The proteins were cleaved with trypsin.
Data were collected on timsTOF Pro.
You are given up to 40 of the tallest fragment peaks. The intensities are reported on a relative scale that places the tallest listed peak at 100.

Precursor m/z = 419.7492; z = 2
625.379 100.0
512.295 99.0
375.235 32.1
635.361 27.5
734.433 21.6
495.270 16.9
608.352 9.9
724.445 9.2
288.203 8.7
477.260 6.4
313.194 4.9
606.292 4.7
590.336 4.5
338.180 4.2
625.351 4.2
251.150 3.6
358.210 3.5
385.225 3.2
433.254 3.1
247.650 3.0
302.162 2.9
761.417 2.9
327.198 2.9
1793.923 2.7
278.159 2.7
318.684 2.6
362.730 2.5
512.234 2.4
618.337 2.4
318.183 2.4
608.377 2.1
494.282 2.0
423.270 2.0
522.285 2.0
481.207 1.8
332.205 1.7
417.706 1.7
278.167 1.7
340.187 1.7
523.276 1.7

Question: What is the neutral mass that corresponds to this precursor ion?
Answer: First m/z − 1.00728, then × 2: 837.484 Da.

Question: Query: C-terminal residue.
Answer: Arginine, i.e. R.

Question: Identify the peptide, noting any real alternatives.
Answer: NVLHSIR
Certainty: 0.99
Could also be: none close

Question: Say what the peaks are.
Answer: 625.379 [y5], 512.295 [y4], 375.235 [y3], 495.270 [y4-NH3], 608.352 [y5-NH3], 724.445 [y6], 288.203 [y2], 313.194 [y5(2+)], 338.180 [int(LHS)], 251.150 [int(LH)], 358.210 [y3-NH3], 362.730 [y6(2+)], 494.282 [y4-H2O]

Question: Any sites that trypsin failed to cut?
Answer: No missed sites.